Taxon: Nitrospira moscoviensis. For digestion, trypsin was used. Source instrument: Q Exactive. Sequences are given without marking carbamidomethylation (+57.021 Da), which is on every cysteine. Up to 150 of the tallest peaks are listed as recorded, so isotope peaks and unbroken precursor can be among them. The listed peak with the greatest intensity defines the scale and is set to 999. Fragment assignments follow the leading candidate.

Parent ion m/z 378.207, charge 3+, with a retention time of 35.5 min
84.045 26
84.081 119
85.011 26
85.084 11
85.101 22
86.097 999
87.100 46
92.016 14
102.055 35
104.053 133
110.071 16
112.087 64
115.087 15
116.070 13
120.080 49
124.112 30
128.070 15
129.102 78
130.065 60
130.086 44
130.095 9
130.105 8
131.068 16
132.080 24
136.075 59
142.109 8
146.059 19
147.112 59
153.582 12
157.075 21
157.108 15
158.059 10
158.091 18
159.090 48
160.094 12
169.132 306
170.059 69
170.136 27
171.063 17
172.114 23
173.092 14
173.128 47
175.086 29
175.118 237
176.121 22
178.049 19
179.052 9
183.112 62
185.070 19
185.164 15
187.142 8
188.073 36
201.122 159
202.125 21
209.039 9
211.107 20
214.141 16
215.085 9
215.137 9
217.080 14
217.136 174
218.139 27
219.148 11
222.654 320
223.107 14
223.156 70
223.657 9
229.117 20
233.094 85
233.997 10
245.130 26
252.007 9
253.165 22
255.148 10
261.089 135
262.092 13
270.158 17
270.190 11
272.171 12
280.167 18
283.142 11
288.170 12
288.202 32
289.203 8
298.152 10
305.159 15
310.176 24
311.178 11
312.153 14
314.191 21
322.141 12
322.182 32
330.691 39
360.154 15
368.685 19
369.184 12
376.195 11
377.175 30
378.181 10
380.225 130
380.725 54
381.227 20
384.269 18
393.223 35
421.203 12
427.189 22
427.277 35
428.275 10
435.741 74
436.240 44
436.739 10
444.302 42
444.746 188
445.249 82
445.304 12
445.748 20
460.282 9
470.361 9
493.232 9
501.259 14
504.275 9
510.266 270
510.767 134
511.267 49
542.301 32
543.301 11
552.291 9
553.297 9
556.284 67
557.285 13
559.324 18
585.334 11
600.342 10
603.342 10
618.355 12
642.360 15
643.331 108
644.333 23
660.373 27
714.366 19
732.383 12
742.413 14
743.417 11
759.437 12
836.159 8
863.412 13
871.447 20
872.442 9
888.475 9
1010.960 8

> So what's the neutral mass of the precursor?
Multiplying (m/z − 1.00728) by 3 gives a neutral mass of 1131.599 Da.

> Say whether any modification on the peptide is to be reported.
No reportable modification.

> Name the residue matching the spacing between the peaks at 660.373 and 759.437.
The separation is 99.064, consistent with valine (V) at residue mass 99.068.

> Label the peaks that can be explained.
m/z 175.118: y1
m/z 444.302: y3
m/z 222.654: y3++
m/z 559.324: y4
m/z 280.167: y4++
m/z 660.373: y5
m/z 330.691: y5++
m/z 759.437: y6
m/z 380.225: y6++
m/z 888.475: y7
m/z 444.746: y7++
m/z 510.266: y8++
m/z 245.130: b2
m/z 157.108: y1-H2O
m/z 158.091: y1-NH3
m/z 314.191: y2-NH3
m/z 427.277: y3-NH3
m/z 214.141: y3-NH3++
m/z 542.301: y4-NH3
m/z 642.360: y5-H2O
m/z 742.413: y6-NH3
m/z 435.741: y7-H2O++
m/z 501.259: y8-H2O++
m/z 217.136: a2
m/z 173.128: internal-VT-CO
m/z 183.112: internal-VT-H2O
m/z 201.122: internal-VT
m/z 211.107: internal-EV-H2O
m/z 217.080: internal-TD
m/z 229.117: internal-EV
m/z 233.094: internal-ME-CO
m/z 261.089: internal-ME
m/z 270.190: internal-LR
m/z 360.154: internal-MEV
m/z 84.045: imm. E-H2O
m/z 86.097: imm. L/I
m/z 102.055: imm. E
m/z 104.053: imm. M
m/z 112.087: imm. R-NH3
m/z 87.100: imm. L/I 13C
m/z 176.121: y1 13C
m/z 202.125: internal-VT 13C
m/z 218.139: a2 13C
m/z 223.156: y3++ 13C
m/z 223.657: y3++ 13C2
m/z 262.092: internal-ME 13C
m/z 380.725: y6++ 13C
m/z 381.227: y6++ 13C2
m/z 436.240: y7-H2O++ 13C
m/z 436.739: y7-H2O++ 13C2
m/z 445.249: y7++ 13C
m/z 445.304: y3 13C
m/z 445.748: y7++ 13C2
m/z 510.767: y8++ 13C
m/z 511.267: y8++ 13C2
m/z 543.301: y4-NH3 13C
m/z 743.417: y6-NH3 13C

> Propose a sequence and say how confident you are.
IMEVTDLRR
Probability: 99%

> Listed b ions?
b2.

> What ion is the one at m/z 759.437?
What appears at m/z 759.437 is y6, namely the last 6 residues (VTDLRR), charge 1+.

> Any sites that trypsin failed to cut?
Missed sites: 1, after R8.